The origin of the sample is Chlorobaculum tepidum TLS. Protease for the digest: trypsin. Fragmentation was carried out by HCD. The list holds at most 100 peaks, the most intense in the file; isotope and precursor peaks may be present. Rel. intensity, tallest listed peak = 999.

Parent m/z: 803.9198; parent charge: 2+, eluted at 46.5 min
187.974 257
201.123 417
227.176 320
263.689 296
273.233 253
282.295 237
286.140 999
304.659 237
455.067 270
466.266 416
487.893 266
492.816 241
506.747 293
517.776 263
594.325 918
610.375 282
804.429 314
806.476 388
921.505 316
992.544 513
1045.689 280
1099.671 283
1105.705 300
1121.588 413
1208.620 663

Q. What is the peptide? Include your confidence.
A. {"GIDLSEADLVGATFAK": "very high"}

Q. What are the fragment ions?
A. 201.123 -> y2-NH3, 286.140 -> b3, 466.266 -> y4, 594.325 -> y6, 806.476 -> y8, 921.505 -> y9, 992.544 -> y10, 1121.588 -> y11, 1208.620 -> y12

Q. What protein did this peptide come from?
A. Pentapeptide repeat family protein (CT0572, Q8KEW0), residues 43 to 58.

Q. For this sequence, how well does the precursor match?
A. The theoretical m/z is 803.9198, which gives an error of 0.0 ppm.